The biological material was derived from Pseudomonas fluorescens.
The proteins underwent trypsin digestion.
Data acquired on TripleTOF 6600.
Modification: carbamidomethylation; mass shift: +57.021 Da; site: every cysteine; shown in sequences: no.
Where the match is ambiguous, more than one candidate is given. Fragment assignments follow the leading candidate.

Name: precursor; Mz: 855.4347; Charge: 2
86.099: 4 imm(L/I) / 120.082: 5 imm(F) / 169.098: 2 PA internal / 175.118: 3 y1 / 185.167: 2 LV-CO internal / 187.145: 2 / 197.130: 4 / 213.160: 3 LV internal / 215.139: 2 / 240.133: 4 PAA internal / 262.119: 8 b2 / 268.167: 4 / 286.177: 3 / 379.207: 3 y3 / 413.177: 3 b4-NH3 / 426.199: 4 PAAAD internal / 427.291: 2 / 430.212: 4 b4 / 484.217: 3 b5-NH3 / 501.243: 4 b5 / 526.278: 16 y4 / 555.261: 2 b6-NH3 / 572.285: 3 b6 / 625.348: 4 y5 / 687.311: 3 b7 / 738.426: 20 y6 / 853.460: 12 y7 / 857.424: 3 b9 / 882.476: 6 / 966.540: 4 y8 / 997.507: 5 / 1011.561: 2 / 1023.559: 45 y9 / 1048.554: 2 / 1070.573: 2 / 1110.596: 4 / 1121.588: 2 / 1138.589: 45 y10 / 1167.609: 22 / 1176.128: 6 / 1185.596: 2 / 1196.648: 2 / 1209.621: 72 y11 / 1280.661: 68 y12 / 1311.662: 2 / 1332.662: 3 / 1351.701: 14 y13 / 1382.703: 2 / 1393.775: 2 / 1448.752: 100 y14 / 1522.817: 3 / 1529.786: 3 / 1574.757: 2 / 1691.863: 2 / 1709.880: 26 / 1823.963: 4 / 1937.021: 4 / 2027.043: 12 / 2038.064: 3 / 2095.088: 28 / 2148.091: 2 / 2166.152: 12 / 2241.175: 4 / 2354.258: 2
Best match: FNPAAADGLDLVFGFR
Conf.: almost certain
Also possible: none
PTMs: none
Formula: C80H116N20O22
Calculated mass: 1708.8573 Da
Backbone bonds with an ion: 13 of 15
Observed mass: 1708.855 Da
Order not fixed by the main ion series: F1-N2, G14-F15